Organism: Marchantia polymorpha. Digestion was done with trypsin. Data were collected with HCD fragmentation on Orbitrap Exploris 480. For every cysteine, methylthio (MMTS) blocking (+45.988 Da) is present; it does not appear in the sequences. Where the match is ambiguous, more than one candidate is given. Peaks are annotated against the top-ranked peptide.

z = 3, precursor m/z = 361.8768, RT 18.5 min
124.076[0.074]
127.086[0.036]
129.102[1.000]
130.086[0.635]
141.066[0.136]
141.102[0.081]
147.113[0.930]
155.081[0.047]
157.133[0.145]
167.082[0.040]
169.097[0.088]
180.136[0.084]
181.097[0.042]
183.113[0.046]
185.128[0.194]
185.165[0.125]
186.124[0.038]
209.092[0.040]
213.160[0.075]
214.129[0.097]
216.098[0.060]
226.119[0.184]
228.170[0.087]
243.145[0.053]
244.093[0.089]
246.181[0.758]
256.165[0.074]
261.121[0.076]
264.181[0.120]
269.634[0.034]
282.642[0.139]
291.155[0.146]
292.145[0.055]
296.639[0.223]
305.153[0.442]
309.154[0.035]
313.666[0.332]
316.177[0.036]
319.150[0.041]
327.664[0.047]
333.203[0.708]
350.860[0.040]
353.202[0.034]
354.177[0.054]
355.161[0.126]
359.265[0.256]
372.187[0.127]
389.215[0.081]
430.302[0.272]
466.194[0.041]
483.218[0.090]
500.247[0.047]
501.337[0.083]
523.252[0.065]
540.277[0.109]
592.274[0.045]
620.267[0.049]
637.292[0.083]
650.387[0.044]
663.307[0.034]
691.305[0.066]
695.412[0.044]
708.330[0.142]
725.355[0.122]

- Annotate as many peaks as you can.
  147.113,y1 +K
246.181,y2 +V
359.265,y3 +I
180.136,y3 2+
430.302,y4 +A
501.337,y5 +A
243.145,b2 +KN
372.187,b3 +E
500.247,b4 +Q
292.145,b5 2+ +T(-18.01)
327.664,b6 2+ +A
725.355,b7 +A
129.102,y1-H2O
130.086,y1-NH3
228.170,y2-H2O
695.412,y7-NH3
226.119,b2-NH3
354.177,b3-H2O
355.161,b3-NH3
483.218,b4-NH3
637.292,b6-NH3
319.150,b6-NH3 2+
708.330,b7-NH3
127.086,T(-18.01)A-CO internal
155.081,T(-18.01)A internal
157.133,AI-CO internal
185.128,AI internal
185.165,IV-CO internal
213.160,IV internal
216.098,NE-CO internal
244.093,NE internal
256.165,AAI internal

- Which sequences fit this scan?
  1) KNEQT(-18.01)AAIVK	90%

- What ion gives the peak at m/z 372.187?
  At m/z 372.187 the ion is b3, which denotes the first 3 residues (KNE), charge 1+.

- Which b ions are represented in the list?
  b2, b3, b4, b5, b6 and b7.